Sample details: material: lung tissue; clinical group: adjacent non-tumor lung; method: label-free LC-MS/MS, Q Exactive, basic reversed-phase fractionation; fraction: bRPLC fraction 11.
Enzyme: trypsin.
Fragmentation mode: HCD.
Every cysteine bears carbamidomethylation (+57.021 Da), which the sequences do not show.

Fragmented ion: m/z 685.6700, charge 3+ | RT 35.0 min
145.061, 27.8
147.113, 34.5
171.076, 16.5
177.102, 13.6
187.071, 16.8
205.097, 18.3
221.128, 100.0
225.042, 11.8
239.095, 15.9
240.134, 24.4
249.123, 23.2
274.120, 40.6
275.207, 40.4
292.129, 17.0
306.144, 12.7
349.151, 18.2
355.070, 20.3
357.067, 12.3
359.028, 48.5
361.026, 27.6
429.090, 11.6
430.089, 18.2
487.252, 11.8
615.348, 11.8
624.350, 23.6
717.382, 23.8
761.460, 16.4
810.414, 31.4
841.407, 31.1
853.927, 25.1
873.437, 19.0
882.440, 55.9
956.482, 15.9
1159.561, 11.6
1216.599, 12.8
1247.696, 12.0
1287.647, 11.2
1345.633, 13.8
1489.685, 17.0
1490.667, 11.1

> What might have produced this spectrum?
(carb)-TFGSGEADCGLRPLFEKK, 99%

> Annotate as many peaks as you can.
147.113 y1 +K | 275.207 y2 +K | 761.460 y6 | 1247.696 y10 | 624.350 y10^2 | 717.382 y12^2 +AD | 810.414 y14^2 +GE | 853.927 y15^2 +S | 882.440 y16^2 +G | 145.061 b1 +(carb)-T | 292.129 b2 +F | 349.151 b3 +G | 615.348 y10-18^2 | 873.437 y16-18^2 | 274.120 b2-18 | 177.102 internal-FG-28 | 187.071 internal-GE | 205.097 internal-FG | 487.252 internal-PLFE

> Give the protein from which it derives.
Prothrombin (F2, P00734), residues 328 to 345.

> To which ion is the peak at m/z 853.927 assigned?
Assignment for m/z 853.927: y15^2, i.e. the last 15 residues (SGEADCGLRPLFEKK), charge 2+.